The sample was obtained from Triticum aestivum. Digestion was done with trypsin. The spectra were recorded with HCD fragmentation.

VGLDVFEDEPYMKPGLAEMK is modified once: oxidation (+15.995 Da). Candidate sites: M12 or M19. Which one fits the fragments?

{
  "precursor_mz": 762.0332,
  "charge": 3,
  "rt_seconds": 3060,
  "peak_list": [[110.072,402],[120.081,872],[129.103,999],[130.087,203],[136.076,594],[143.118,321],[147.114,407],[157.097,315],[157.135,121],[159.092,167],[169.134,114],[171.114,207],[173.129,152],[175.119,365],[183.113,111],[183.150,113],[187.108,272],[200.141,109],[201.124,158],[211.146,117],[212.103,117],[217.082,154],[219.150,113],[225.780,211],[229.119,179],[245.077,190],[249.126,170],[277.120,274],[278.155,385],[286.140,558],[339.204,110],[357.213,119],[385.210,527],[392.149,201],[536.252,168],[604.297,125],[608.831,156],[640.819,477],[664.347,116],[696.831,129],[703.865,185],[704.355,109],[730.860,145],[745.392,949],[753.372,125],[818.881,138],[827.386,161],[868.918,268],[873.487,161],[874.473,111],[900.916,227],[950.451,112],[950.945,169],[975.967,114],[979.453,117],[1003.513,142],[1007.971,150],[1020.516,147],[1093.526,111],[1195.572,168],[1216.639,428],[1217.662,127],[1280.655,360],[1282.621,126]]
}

With the modification on M12 there is a fit to y2 at 278.155, y7 at 745.392 and y8 at 873.487; with it on M19 there is not. The site is M12, and the peptide is written VGLDVFEDEPYM[Oxidation]KPGLAEMK.

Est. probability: 0.99
Peaks accounted for: 120.081 is immonium F | 129.103 is a2 | 130.087 is y1-NH3 | 136.076 is immonium Y | 143.118 is int. GL-CO | 147.114 is y1 | 157.097 is b2 | 171.114 is int. GL | 201.124 is int. LD-CO | 217.082 is int. ED-CO | 229.119 is int. LD | 245.077 is int. ED | 249.126 is int. FE-CO | 277.120 is int. FE | 278.155 is y2 | 286.140 is int. GLD | 339.204 is int. PGLA | 357.213 is a4 | 385.210 is b4 | 392.149 is int. FED | 536.252 is int. PYM[Oxidation]K | 640.819 is y11^2 | 696.831 is y12-NH3^2 | 745.392 is y7 | 818.881 is b14^2 | 827.386 is y14^2 | 868.918 is y15-CH4SO^2 | 873.487 is y8 | 900.916 is y15^2 | 950.451 is y16^2 | 950.945 is y16^2+i | 975.967 is y17-CH4SO^2 | 1003.513 is y9-NH3 | 1007.971 is y17^2 | 1020.516 is y9 | 1216.639 is y11-CH4SO | 1280.655 is y11